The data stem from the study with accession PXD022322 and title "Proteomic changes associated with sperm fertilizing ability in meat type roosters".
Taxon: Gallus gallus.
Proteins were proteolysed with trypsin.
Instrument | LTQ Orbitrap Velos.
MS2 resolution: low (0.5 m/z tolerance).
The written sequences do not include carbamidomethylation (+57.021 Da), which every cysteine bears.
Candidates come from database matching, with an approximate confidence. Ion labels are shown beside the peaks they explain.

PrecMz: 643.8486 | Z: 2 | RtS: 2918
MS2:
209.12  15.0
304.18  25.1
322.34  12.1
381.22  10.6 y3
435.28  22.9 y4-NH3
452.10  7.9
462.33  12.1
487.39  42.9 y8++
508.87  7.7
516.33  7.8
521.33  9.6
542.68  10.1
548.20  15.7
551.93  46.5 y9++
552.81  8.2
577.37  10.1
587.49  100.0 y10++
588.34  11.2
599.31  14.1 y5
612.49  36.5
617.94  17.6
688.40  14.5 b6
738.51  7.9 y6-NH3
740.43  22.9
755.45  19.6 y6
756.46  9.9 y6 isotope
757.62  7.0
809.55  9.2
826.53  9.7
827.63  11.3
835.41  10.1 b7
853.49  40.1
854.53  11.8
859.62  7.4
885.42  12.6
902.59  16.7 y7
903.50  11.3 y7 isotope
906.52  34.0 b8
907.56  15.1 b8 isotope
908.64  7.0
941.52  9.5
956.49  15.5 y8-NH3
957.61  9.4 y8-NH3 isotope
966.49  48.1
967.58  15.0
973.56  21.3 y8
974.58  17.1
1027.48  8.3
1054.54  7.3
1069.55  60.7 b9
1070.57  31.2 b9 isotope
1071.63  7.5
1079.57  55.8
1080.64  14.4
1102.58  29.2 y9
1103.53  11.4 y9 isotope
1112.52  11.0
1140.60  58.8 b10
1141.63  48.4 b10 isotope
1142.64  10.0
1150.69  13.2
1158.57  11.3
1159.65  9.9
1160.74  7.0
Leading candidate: IAEAFRFAYAK
Confidence: confident
Other contenders: none found
Modifications: none; Formula: C62H91N15O15; Theoretical neutral mass: 1285.6819 Da; Matched intensity: 53%; Bonds covered: 10 of 10; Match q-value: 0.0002; Residues the ladder does not order: none